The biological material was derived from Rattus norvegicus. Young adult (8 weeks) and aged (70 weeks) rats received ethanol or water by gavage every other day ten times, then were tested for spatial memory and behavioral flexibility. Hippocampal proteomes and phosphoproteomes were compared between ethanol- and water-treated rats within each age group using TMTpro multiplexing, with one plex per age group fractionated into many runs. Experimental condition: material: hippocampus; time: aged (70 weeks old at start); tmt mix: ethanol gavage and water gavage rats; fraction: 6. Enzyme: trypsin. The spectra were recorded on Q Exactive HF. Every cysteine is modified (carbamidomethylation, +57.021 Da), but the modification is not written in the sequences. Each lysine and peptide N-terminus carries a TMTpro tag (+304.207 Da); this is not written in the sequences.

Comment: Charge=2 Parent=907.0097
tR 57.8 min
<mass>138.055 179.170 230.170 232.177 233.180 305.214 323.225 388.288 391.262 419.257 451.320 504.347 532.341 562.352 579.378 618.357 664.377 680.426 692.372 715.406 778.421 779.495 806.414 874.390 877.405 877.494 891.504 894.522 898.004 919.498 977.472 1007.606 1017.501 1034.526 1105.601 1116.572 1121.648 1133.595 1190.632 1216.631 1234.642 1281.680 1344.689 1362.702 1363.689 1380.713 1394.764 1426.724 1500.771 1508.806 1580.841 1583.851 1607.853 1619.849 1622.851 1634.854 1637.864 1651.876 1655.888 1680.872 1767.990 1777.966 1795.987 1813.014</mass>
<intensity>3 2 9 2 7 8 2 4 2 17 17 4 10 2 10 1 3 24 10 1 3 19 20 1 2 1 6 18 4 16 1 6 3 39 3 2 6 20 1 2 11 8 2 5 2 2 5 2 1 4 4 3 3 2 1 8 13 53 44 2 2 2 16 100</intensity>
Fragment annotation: y1 at 451.320, y2 at 579.378, y3 at 680.426, y4 at 779.495, y5 at 894.522, y6 at 1007.606, y7 at 1121.648, y8 at 1281.680, y9 at 1394.764, b1 at 419.257, b2 at 532.341, b3 at 692.372, b4 at 806.414, b5 at 919.498, b6 at 1034.526, b7 at 1133.595, b8 at 1234.642, b9 at 1362.702, y2-17 at 562.352, y5-17 at 877.494, b6-17 at 1017.501, b7-17 at 1116.572, b8-18 at 1216.631, b9-18 at 1344.689, a1 at 391.262, a2 at 504.347, a3 at 664.377, a4 at 778.421, a5 at 891.504, a7 at 1105.601, p-18^2 at 898.004, p at 1813.014, whole tag at 305.214
What it could be: {"NLCNIDVTQK": 0.99}
Modified residues: only the fixed ones | Calculated monoisotopic mass: 1812.0061 Da | Error: -0.7 ppm | Explained intensity: 67% | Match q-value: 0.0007 | Neutral mass: 1812.005 Da | Termini: one end was not made by the enzyme | Residues whose order the peaks leave open: none